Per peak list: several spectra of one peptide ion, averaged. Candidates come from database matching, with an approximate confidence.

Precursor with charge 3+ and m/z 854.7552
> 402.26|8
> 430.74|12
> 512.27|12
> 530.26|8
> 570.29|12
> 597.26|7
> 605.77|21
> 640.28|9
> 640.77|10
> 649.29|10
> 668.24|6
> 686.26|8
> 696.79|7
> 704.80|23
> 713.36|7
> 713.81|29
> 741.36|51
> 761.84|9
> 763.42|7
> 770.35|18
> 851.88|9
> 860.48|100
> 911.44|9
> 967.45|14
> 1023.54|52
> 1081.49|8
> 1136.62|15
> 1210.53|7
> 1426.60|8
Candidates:
  AHTFLGNPENESEIYPDFVAIAK: 99%
Modifications: none
Share of listed intensity explained: 97%
Cleavages seen: 11 of 22
Residues the ladder does not order: A1-L5, G6-N7, P8-E9, D17-V19, A20-K23
Identified fragments: 402.26 -> y4, 763.42 -> y7, 860.48 -> y8, 430.74 -> y8²⁺, 1023.54 -> y9, 512.27 -> y9²⁺, 1136.62 -> y10, 911.44 -> y16²⁺, 570.29 -> b5, 741.36 -> b7, 967.45 -> b9, 1081.49 -> b10, 1210.53 -> b11, 605.77 -> b11²⁺, 649.29 -> b12²⁺, 1426.60 -> b13, 713.81 -> b13²⁺, 770.35 -> b14²⁺, 851.88 -> b15²⁺, 597.26 -> b11-NH3²⁺, 640.28 -> b12-H2O²⁺, 640.77 -> b12-NH3²⁺, 704.80 -> b13-H2O²⁺, 761.84 -> b14-NH3²⁺, 713.36 -> a7, 530.26 -> internal-PDFVA, 686.26 -> internal-PENESE

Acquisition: Biological source: Zea mays. These are CID spectra.